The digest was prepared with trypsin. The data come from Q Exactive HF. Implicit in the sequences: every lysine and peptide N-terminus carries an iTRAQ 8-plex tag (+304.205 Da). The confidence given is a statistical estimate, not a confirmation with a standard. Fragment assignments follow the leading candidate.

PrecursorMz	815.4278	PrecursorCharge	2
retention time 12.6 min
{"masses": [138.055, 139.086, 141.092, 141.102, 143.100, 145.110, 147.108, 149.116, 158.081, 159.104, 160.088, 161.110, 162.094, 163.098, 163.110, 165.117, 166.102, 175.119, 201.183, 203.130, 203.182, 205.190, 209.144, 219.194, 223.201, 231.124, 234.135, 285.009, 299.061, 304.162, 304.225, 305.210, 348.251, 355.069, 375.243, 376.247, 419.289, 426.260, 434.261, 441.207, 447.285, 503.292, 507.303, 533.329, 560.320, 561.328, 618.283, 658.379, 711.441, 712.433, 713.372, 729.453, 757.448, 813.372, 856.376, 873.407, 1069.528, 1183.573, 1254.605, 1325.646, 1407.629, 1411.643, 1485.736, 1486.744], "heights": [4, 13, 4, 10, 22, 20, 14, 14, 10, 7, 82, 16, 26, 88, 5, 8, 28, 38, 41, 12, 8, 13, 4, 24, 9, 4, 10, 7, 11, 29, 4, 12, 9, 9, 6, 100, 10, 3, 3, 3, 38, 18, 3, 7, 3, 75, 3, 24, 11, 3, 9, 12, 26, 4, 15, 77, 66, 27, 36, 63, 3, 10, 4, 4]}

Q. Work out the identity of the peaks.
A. {"y1 +R": 175.119, "y2 +E": 304.162, "y5 +GQE": 618.283, "y8 +PGT": 873.407, "y10 +PV": 1069.528, "y11 +N": 1183.573, "y12 +A": 1254.605, "b1 +A": 376.247, "b2 +A": 447.285, "b3 +N": 561.328, "b4 +P": 658.379, "b5 +V": 757.448, "y8-NH3": 856.376, "a1": 348.251, "a2": 419.289, "a3": 533.329, "a5": 729.453, "int(PGTGQ)": 441.207, "cleaved tag": 305.210}

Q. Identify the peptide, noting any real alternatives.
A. AANPVPGTGQEER
Chance of being right: 99%

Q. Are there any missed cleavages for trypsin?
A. No missed sites.

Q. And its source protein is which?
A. G kinase anchoring protein 1 (A0A3Q1FQS1), residues 221 to 233.

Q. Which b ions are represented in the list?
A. b1, b2, b3, b4 and b5.

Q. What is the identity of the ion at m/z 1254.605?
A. For m/z 1254.605, the assignment is y12: the last 12 residues (ANPVPGTGQEER), charge 1+.